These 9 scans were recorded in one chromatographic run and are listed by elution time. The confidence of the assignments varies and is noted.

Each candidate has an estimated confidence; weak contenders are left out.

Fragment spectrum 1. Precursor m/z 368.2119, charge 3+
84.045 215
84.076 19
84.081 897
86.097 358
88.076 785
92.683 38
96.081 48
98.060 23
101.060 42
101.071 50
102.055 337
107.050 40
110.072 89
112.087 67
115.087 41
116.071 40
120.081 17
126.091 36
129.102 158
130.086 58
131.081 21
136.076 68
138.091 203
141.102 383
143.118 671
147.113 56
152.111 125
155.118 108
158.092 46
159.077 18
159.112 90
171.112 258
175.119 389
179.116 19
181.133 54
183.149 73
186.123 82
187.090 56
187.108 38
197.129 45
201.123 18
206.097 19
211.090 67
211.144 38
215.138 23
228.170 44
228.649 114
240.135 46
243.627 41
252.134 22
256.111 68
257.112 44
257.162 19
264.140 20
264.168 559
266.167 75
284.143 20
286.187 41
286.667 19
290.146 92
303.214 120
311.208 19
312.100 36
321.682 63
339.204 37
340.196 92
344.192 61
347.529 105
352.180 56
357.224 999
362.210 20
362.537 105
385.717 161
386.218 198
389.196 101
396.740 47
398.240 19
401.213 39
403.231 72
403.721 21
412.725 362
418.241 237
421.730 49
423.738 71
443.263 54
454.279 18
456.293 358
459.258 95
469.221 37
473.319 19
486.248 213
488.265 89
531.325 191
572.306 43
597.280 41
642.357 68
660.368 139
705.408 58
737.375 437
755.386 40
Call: K[Carbamidomethyl]ASVEIDRK (0.85); alternatively [Carbamidomethyl]-KASVEIDRK (0.05)
The doubt is over which residue is modified.
Assigned peaks, assuming the first:
m/z 147.11: y(1)
m/z 303.21: y(2)
m/z 152.11: y(2)++
m/z 418.24: y(3)
m/z 531.33: y(4)
m/z 266.17: y(4)++
m/z 660.37: y(5)
m/z 423.74: y(7)++
m/z 459.26: y(8)++
m/z 257.16: b(2)
m/z 344.19: b(3)
m/z 443.26: b(4)
m/z 572.31: b(5)
m/z 129.10: y(1)-H2O
m/z 130.09: y(1)-NH3
m/z 286.19: y(2)-NH3
m/z 401.21: y(3)-NH3
m/z 642.36: y(5)-H2O
m/z 321.68: y(5)-H2O++
m/z 240.14: b(2)-NH3
m/z 120.08: b(2)-H2O++
m/z 362.21: precursor-H2O+++
m/z 362.54: precursor-NH3+++
m/z 84.05: Imm-E-H2O
m/z 84.08: Imm-K-NH3
m/z 86.10: Imm-L/I
m/z 102.06: Imm-E
m/z 112.09: Imm-R-NH3

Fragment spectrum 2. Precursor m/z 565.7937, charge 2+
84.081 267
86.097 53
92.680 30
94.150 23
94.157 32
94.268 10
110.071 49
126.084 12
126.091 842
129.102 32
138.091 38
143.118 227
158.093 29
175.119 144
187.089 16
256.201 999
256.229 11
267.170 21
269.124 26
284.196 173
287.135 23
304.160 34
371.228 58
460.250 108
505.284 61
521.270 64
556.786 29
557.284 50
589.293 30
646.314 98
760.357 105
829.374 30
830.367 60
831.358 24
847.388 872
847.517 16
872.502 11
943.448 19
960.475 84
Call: K[Acetyl]ISNGEGVER (0.85); alternatively [Acetyl]-KISNGEGVER (0.05)
The doubt is over which residue is modified.
Assigned peaks, assuming the first:
m/z 175.12: y(1)
m/z 304.16: y(2)
m/z 460.25: y(4)
m/z 589.29: y(5)
m/z 646.31: y(6)
m/z 760.36: y(7)
m/z 847.39: y(8)
m/z 960.48: y(9)
m/z 284.20: b(2)
m/z 371.23: b(3)
m/z 158.09: y(1)-NH3
m/z 287.14: y(2)-NH3
m/z 829.37: y(8)-H2O
m/z 830.37: y(8)-NH3
m/z 943.45: y(9)-NH3
m/z 267.17: b(2)-NH3
m/z 143.12: a(1)
m/z 256.20: a(2)
m/z 556.79: precursor-H2O++
m/z 557.28: precursor-NH3++
m/z 86.10: Imm-L/I
m/z 126.09: Imm-K(ac)-NH3

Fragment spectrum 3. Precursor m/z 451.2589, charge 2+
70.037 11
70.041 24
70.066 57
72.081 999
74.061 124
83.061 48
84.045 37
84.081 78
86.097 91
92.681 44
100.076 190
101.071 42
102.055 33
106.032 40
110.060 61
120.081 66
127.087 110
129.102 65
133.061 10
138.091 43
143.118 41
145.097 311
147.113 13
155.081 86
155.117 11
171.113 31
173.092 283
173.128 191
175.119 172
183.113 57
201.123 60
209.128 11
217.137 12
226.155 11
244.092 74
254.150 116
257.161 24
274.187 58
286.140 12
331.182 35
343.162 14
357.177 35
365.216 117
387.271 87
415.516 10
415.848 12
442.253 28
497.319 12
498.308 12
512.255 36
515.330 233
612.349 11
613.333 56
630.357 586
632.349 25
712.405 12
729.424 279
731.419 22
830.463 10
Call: ATVN[Deamidated]QLVR (0.99)
Assigned peaks:
m/z 175.12: y(1)
m/z 274.19: y(2)
m/z 387.27: y(3)
m/z 515.33: y(4)
m/z 630.36: y(5)
m/z 729.42: y(6)
m/z 365.22: y(6)++
m/z 173.09: b(2)
m/z 257.16: y(2)-NH3
m/z 497.32: y(4)-H2O
m/z 498.31: y(4)-NH3
m/z 613.33: y(5)-NH3
m/z 712.41: y(6)-NH3
m/z 155.08: b(2)-H2O
m/z 254.15: b(3)-H2O
m/z 145.10: a(2)
m/z 442.25: precursor-H2O++
m/z 173.13: internal-TV-CO
m/z 183.11: internal-TV-H2O
m/z 201.12: internal-TV
m/z 244.09: internal-N[Deamidated]Q
m/z 343.16: internal-VN[Deamidated]Q
m/z 357.18: internal-N[Deamidated]QL
m/z 72.08: Imm-V
m/z 74.06: Imm-T
m/z 84.05: Imm-Q-NH3
m/z 86.10: Imm-L/I
m/z 101.07: Imm-Q

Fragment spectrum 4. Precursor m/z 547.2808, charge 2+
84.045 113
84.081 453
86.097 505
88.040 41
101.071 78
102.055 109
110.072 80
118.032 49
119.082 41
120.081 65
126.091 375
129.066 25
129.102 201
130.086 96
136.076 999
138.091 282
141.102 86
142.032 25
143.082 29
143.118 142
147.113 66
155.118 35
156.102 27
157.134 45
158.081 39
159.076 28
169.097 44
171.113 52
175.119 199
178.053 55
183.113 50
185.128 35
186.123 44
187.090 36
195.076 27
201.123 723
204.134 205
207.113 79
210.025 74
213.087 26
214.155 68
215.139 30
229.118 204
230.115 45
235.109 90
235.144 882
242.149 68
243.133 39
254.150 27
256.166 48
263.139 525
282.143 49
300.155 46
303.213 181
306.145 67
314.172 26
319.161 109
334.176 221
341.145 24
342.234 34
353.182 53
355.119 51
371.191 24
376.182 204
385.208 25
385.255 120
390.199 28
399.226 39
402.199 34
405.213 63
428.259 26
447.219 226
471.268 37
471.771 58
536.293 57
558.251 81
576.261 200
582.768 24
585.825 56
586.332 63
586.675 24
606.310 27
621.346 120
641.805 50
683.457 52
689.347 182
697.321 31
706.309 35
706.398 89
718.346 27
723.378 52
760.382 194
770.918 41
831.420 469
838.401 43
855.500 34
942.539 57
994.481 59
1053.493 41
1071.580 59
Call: VYAAIEAGD[Carbamidomethyl]K (0.75); alternatively something else (0.25)
Assigned peaks:
m/z 147.11: y(1)
m/z 319.16: y(2)
m/z 376.18: y(3)
m/z 447.22: y(4)
m/z 576.26: y(5)
m/z 689.35: y(6)
m/z 760.38: y(7)
m/z 831.42: y(8)
m/z 994.48: y(9)
m/z 263.14: b(2)
m/z 334.18: b(3)
m/z 405.21: b(4)
m/z 129.10: y(1)-H2O
m/z 130.09: y(1)-NH3
m/z 558.25: y(5)-H2O
m/z 235.14: a(2)
m/z 101.07: internal-AG-CO
m/z 129.07: internal-AG
m/z 143.08: internal-AA
m/z 157.13: internal-AI-CO
m/z 185.13: internal-AI
m/z 207.11: internal-YA-CO
m/z 215.14: internal-IE-CO
m/z 235.11: internal-YA
m/z 243.13: internal-IE
m/z 256.17: internal-AAI
m/z 306.15: internal-YAA
m/z 314.17: internal-AIE
m/z 371.19: internal-IEAG
m/z 385.21: internal-AAIE
m/z 84.05: Imm-E-H2O
m/z 84.08: Imm-K-NH3
m/z 86.10: Imm-L/I
m/z 102.06: Imm-E
m/z 136.08: Imm-Y

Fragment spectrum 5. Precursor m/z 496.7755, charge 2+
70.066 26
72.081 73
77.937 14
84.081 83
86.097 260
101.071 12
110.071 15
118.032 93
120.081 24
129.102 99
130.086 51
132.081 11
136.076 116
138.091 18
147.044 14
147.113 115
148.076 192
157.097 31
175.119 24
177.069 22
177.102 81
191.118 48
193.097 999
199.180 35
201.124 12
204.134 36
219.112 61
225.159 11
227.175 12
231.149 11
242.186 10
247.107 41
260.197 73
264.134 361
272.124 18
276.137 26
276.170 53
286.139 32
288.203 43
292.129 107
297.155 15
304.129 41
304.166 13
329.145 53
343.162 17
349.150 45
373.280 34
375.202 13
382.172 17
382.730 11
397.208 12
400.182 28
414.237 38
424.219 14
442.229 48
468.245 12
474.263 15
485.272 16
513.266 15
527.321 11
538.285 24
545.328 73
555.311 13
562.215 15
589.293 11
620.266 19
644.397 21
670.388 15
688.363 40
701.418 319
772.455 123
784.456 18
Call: [Carbamidomethyl]-YAGVGDIIK (0.90)
Assigned peaks:
m/z 147.11: y(1)
m/z 260.20: y(2)
m/z 373.28: y(3)
m/z 545.33: y(5)
m/z 644.40: y(6)
m/z 701.42: y(7)
m/z 772.46: y(8)
m/z 292.13: b(2)
m/z 349.15: b(3)
m/z 620.27: b(6)
m/z 129.10: y(1)-H2O
m/z 130.09: y(1)-NH3
m/z 242.19: y(2)-H2O
m/z 527.32: y(5)-H2O
m/z 193.10: a(1)
m/z 264.13: a(2)
m/z 157.10: internal-GV
m/z 199.18: internal-II-CO
m/z 227.18: internal-II
m/z 272.12: internal-VGD
m/z 286.14: internal-GDI
m/z 329.15: internal-GVGD
m/z 72.08: Imm-V
m/z 84.08: Imm-K-NH3
m/z 86.10: Imm-L/I
m/z 136.08: Imm-Y

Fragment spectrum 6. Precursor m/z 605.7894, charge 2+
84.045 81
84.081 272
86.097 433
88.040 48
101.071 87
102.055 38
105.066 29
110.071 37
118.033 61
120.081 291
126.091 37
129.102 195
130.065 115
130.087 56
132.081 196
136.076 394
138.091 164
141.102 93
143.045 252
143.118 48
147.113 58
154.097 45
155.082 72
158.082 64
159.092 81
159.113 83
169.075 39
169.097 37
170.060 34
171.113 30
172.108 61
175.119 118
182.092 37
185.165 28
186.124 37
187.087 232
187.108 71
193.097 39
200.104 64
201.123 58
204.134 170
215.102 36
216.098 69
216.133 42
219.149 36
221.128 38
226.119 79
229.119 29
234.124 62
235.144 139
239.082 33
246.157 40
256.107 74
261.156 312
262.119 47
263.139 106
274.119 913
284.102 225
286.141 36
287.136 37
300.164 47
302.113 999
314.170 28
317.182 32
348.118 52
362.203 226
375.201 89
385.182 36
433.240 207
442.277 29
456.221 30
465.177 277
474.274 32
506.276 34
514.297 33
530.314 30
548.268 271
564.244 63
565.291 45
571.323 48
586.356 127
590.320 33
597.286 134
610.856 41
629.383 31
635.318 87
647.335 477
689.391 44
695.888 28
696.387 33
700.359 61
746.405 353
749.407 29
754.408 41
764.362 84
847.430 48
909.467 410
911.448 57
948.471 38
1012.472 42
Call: none found

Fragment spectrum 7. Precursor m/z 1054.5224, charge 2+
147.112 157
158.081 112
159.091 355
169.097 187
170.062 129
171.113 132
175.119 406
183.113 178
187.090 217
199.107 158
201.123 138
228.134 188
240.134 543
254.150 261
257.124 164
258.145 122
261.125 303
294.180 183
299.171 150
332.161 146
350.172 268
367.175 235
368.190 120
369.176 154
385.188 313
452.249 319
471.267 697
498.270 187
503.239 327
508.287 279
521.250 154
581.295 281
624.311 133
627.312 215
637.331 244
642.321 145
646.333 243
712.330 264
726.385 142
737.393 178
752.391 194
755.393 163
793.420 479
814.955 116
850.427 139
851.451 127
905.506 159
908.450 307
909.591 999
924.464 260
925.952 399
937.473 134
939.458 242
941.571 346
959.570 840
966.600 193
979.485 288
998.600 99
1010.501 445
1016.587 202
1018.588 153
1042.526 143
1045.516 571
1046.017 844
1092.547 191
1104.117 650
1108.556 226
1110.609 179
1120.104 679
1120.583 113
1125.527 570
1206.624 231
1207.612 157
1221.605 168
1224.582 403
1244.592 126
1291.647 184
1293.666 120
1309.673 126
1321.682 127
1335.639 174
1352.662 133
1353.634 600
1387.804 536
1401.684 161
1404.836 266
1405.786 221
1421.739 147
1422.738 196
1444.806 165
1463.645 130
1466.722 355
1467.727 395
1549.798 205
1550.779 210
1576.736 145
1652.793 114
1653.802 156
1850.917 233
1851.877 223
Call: EKPTWLEVDAGK[Acetyl]MEGTFK (0.85); alternatively something else (0.15)
Assigned peaks:
m/z 147.11: y(1)
m/z 294.18: y(2)
m/z 452.25: y(4)
m/z 581.30: y(5)
m/z 712.33: y(6)
m/z 939.46: y(8)
m/z 1010.50: y(9)
m/z 1125.53: y(10)
m/z 1224.58: y(11)
m/z 1353.63: y(12)
m/z 1466.72: y(13)
m/z 1652.79: y(14)
m/z 1850.92: y(16)
m/z 925.95: y(16)++
m/z 258.15: b(2)
m/z 642.32: b(5)
m/z 1335.64: y(12)-H2O
m/z 240.13: b(2)-H2O
m/z 624.31: b(5)-H2O
m/z 737.39: b(6)-H2O
m/z 1045.52: precursor-H2O++
m/z 1046.02: precursor-NH3++
m/z 299.17: internal-AGK[Acetyl]
m/z 367.18: internal-PTW-H2O
m/z 385.19: internal-PTW
m/z 498.27: internal-PTWL
m/z 627.31: internal-PTWLE
m/z 726.39: internal-PTWLEV
m/z 159.09: Imm-W
m/z 1467.73: y(13) 13C
m/z 1653.80: y(14) 13C

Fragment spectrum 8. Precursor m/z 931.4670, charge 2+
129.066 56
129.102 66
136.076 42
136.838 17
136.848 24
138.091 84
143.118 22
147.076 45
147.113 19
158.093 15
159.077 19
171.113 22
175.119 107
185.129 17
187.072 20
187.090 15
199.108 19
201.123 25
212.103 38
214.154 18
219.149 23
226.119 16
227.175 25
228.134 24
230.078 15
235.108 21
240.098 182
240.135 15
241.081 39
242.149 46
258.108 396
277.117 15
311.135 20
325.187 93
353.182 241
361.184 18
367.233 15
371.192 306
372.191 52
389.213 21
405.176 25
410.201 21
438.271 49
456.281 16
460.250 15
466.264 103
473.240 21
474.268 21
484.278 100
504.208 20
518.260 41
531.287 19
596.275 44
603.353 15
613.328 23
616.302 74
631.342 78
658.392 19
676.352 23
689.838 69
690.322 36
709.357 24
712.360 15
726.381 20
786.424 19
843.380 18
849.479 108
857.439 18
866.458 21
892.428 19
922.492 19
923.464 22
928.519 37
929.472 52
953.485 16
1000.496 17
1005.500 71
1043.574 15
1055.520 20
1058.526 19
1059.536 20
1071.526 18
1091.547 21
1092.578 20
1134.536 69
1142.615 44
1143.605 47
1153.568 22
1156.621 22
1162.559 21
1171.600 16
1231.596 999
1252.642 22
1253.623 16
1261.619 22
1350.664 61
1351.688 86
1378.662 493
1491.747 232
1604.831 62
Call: EQIIFPEIDYD[Dehydrated]KVDR (0.40); alternatively EQIIFPEID[Dehydrated]YDKVDR (0.40); alternatively something else (0.20)
The doubt is over which residue is modified.
Assigned peaks, assuming the first:
m/z 175.12: y(1)
m/z 389.21: y(3)
m/z 1005.50: y(8)
m/z 1134.54: y(9)
m/z 1231.60: y(10)
m/z 616.30: y(10)++
m/z 1378.66: y(11)
m/z 689.84: y(11)++
m/z 1491.75: y(12)
m/z 1604.83: y(13)
m/z 258.11: b(2)
m/z 371.19: b(3)
m/z 484.28: b(4)
m/z 631.34: b(5)
m/z 857.44: b(7)
m/z 158.09: y(1)-NH3
m/z 372.19: y(3)-NH3
m/z 240.10: b(2)-H2O
m/z 241.08: b(2)-NH3
m/z 353.18: b(3)-H2O
m/z 466.26: b(4)-H2O
m/z 456.28: a(4)
m/z 603.35: a(5)
m/z 214.15: internal-QI-CO
m/z 226.12: internal-D[Dehydrated]K
m/z 227.18: internal-II
m/z 242.15: internal-QI
m/z 325.19: internal-D[Dehydrated]KV
m/z 504.21: internal-DYD[Dehydrated]K
m/z 136.08: Imm-Y

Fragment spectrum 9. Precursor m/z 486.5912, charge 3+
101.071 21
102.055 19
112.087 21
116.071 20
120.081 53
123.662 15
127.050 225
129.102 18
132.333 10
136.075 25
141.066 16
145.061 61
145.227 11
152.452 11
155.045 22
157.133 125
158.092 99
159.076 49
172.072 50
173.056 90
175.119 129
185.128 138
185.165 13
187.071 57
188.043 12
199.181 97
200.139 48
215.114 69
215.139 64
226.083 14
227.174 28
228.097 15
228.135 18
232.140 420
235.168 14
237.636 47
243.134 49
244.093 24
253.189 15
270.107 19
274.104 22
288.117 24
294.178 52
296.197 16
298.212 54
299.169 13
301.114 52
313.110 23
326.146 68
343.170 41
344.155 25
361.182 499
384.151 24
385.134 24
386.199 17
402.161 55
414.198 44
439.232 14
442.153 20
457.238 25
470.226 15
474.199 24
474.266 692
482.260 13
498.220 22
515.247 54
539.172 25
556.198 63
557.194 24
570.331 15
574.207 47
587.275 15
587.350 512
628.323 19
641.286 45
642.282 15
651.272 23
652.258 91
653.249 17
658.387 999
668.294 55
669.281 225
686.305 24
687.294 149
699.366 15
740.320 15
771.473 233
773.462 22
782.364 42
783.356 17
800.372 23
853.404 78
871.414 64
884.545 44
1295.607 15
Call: GN[Deamidated]TGENLLALLEGR (0.90)
Assigned peaks:
m/z 175.12: y(1)
m/z 232.14: y(2)
m/z 361.18: y(3)
m/z 474.27: y(4)
m/z 237.64: y(4)++
m/z 587.35: y(5)
m/z 294.18: y(5)++
m/z 658.39: y(6)
m/z 771.47: y(7)
m/z 173.06: b(2)
m/z 274.10: b(3)
m/z 574.21: b(6)
m/z 687.29: b(7)
m/z 800.37: b(8)
m/z 871.41: b(9)
m/z 158.09: y(1)-NH3
m/z 215.11: y(2)-NH3
m/z 343.17: y(3)-H2O
m/z 344.16: y(3)-NH3
m/z 457.24: y(4)-NH3
m/z 155.05: b(2)-H2O
m/z 313.11: b(4)-H2O
m/z 442.15: b(5)-H2O
m/z 556.20: b(6)-H2O
m/z 669.28: b(7)-H2O
m/z 782.36: b(8)-H2O
m/z 783.36: b(8)-NH3
m/z 853.40: b(9)-H2O
m/z 145.06: a(2)
m/z 141.07: internal-TG-H2O
m/z 157.13: internal-LA-CO
m/z 159.08: internal-TG
m/z 185.13: internal-LA
m/z 187.07: internal-GE
m/z 199.18: internal-LL-CO
m/z 200.14: internal-NL-CO
m/z 215.14: internal-LE-CO
m/z 226.08: internal-EN-H2O
m/z 227.17: internal-LL
m/z 228.14: internal-NL
m/z 243.13: internal-LE
m/z 244.09: internal-EN
m/z 270.11: internal-TGE-H2O
m/z 288.12: internal-TGE
m/z 298.21: internal-LLA
m/z 301.11: internal-GEN
m/z 402.16: internal-TGEN
m/z 414.20: internal-GENL
m/z 102.06: Imm-E
m/z 112.09: Imm-R-NH3

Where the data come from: Protease for the digest: trypsin. Frag. method: HCD.